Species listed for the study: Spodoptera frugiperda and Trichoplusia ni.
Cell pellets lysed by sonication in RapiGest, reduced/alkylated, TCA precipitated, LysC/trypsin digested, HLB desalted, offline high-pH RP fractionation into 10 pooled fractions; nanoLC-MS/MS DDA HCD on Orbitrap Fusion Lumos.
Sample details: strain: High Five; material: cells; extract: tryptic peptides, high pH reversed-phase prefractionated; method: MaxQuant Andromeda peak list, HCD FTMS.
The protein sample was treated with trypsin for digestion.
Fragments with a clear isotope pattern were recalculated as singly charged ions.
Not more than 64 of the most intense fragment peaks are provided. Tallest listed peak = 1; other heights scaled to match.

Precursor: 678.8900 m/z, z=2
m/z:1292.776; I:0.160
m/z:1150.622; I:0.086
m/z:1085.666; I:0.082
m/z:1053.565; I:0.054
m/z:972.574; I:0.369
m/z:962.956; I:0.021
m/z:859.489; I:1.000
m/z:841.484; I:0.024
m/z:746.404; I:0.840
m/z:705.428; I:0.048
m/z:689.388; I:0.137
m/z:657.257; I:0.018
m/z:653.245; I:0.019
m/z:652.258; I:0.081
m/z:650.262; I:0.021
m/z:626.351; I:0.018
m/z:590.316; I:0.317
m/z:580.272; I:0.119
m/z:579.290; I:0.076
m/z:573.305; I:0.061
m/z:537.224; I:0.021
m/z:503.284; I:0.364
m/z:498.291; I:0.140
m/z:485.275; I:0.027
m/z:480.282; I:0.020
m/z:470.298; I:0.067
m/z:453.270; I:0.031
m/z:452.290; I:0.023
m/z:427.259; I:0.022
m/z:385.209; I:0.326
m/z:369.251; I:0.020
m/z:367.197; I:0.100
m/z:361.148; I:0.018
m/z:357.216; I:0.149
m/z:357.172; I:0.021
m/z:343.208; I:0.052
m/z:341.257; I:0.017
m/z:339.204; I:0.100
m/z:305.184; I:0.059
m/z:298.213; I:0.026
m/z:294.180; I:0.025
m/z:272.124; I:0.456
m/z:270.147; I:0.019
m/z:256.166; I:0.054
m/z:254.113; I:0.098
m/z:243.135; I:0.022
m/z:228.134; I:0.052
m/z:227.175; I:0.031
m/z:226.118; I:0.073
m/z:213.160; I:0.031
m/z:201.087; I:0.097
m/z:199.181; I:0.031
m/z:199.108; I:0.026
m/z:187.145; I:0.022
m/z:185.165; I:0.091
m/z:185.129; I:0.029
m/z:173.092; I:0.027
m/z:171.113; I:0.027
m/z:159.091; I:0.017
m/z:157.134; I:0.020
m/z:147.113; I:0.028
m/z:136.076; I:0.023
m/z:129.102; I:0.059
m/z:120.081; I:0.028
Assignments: y1 +K (147.11) | y3 +AS (305.18) | y5 +PT (503.28) | y6 +S (590.32) | y7 +V (689.39) | y8 +G (746.40) | y9 +L (859.49) | y10 +I (972.57) | y11 +L (1085.67) | b2 +EA (201.09) | b3 +A (272.12) | b4 +L (385.21) | b5 +I (498.29) | y1-H2O (129.10) | y5-H2O (485.28) | y9-H2O (841.48) | b3-H2O (254.11) | b4-H2O (367.20) | b5-H2O (480.28) | a2 (173.09) | a4 (357.22) | a5 (470.30) | internal AL-CO (157.13) | internal LG (171.11) | internal AL (185.13) | internal PT (199.11) | internal LI-CO (199.18) | internal LI (227.18) | internal AAL (256.17) | internal PTA (270.15) | internal ALI (298.21) | internal AALI (369.25)
Call: EAALILGVSPTASK - 99%
Modifications: none
Calculated mass: 1355.7660 Da
Cleavages seen: 10 of 13
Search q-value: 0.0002
Species: Trichoplusia ni
Neutral mass: 1355.765 Da